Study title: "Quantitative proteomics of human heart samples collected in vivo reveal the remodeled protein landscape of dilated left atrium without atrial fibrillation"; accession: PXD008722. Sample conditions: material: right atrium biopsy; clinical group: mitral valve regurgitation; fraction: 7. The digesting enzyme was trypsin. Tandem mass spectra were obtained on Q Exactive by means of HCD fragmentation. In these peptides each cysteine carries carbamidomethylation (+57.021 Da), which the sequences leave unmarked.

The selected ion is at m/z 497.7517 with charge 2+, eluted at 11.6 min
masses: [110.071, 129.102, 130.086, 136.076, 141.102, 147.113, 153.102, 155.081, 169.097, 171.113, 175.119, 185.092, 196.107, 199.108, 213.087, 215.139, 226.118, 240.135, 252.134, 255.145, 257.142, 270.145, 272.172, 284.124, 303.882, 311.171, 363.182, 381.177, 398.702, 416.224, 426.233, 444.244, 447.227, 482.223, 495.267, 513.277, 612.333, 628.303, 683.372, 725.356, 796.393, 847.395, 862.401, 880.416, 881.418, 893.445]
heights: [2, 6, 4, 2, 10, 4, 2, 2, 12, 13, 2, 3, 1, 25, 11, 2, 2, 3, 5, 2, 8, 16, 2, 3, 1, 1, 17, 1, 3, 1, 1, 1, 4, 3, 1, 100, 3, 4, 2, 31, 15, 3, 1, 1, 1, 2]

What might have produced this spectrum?
TPAPDPGSPR [0.99]

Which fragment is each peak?
141.102 -> internal PA-CO | 155.081 -> internal PG | 169.097 -> internal PA | 171.113 -> a2 | 175.119 -> y1 | 185.092 -> internal SP | 199.108 -> b2 | 213.087 -> internal PD | 252.134 -> b3-H2O | 255.145 -> y2-NH3 | 257.142 -> y5++ | 270.145 -> b3 | 272.172 -> y2 | 284.124 -> internal APD | 363.182 -> y7++ | 381.177 -> internal PAPD | 398.702 -> y8++ | 416.224 -> y4 | 447.227 -> y9++ | 482.223 -> b5 | 495.267 -> y5-H2O | 513.277 -> y5 | 628.303 -> y6 | 725.356 -> y7 | 796.393 -> y8 | 893.445 -> y9

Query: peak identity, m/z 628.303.
The identity of the m/z 628.303 peak is y6: the last 6 residues (DPGSPR), charge 1+.